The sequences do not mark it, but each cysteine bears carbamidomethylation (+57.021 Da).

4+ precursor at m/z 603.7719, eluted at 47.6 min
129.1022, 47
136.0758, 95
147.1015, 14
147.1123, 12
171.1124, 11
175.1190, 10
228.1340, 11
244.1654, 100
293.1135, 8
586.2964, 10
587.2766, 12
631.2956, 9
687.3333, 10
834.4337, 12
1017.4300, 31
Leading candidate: ETVQECYELSAEYEGKHDPK [toss-up]
Neutral mass: 2411.058 Da
Peak labels:
129.1022, 47 y1-18
136.0758, 95 Imm-Y
147.1015, 14 unknown
147.1123, 12 y1
171.1124, 11 unknown
175.1190, 10 unknown
228.1340, 11 internal VQ
244.1654, 100 y2
293.1135, 8 internal YE
586.2964, 10 unknown
587.2766, 12 b5
631.2956, 9 unknown
687.3333, 10 y12(2+)
834.4337, 12 unknown
1017.4300, 31 unknown

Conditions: The material is from Solanum lycopersicum. Sample details: strain: Micro-Tom; material: stamens from 10 mm floral buds. Peptides were generated by digestion with trypsin. Instrument: Q Exactive.